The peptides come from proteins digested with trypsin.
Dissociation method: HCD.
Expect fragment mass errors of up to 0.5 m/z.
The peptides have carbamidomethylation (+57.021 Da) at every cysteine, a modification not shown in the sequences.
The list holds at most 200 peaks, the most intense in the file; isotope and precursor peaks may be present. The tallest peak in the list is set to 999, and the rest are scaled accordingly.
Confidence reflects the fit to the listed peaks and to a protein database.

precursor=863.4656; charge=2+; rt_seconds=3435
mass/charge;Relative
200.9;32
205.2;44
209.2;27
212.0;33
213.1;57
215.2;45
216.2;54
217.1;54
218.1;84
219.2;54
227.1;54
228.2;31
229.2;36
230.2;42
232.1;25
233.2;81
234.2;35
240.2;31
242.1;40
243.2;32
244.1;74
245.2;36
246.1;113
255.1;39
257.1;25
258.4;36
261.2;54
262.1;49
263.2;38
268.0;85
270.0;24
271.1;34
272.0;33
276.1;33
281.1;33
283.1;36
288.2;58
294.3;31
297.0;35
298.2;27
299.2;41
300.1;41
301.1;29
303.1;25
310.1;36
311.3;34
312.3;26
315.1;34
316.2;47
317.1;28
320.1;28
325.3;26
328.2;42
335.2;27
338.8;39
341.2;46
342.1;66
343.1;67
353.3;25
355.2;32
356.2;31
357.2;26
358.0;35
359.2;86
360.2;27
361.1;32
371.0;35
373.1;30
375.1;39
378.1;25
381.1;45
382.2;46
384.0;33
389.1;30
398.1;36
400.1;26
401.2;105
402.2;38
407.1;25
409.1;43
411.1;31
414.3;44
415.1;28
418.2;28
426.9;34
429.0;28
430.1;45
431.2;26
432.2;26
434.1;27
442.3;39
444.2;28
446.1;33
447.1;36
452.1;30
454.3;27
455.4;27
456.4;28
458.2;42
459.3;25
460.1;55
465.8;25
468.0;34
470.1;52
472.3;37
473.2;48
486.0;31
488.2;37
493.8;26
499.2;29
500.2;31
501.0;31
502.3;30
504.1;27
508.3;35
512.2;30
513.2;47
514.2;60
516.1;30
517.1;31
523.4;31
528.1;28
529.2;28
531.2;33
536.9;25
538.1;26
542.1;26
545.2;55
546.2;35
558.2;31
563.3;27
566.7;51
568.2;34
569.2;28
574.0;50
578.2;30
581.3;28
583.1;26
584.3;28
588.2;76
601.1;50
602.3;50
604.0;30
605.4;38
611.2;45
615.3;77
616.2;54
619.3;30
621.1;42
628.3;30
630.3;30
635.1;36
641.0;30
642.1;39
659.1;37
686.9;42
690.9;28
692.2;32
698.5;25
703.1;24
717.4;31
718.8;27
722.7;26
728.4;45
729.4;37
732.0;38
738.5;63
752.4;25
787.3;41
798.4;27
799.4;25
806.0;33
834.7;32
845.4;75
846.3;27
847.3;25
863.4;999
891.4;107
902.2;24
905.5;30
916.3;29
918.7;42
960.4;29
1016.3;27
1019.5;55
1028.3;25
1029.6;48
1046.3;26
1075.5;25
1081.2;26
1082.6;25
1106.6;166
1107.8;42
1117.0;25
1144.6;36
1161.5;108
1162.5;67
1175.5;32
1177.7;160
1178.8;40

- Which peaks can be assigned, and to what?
  288.2 y_2 +LR | 401.2 y_3 +L | 514.2 y_4 +I | 615.3 y_5 +T | 728.4 y_6 +L | 891.4 y_7 +Y | 1019.5 y_8 +Q | 1106.6 y_9 +S | 1177.7 y_10 +A | 233.2 b_2 +MT | 361.1 b_3 +Q | 343.1 b_3-H2O | 430.1 b_4-H2O | 531.2 b_5-H2O | 602.3 b_6-H2O | 402.2 y_3 13C | 1178.8 y_10 13C

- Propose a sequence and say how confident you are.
  MTQSTASQYLTILLR
Estimated confidence: 0.99
Lower-ranked matches: none

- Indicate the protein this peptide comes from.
  Uncharacterized HTH-type transcriptional regulator YbzH (ybzH, C0H3S9), residues 53 to 67.

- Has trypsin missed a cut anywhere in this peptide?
  Zero missed sites.